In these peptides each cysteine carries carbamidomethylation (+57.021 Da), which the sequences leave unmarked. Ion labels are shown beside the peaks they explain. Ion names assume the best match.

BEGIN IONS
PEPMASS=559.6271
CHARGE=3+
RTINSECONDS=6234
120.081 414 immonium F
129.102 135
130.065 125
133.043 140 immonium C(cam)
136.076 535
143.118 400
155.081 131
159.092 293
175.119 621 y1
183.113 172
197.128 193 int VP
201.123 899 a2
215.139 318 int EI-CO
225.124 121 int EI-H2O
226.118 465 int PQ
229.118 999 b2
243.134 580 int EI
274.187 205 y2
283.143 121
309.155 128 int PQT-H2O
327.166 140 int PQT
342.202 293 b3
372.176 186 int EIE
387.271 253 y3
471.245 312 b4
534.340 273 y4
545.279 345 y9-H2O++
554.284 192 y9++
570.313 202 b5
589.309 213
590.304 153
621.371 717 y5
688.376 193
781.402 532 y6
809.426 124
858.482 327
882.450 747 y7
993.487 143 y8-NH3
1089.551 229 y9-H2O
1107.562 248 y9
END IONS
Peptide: VEIEVPQTCSFIVR 99%
Molecular formula: C74H121N19O23S | Calculated monoisotopic mass: 1675.8603 Da | Intensity explained: 77%

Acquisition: This sample is of Dicentrarchus labrax origin. Recorded for this sample: material: liver; time: 85 days of feeding. Digest: trypsin. Mass spectrometer used: Q Exactive.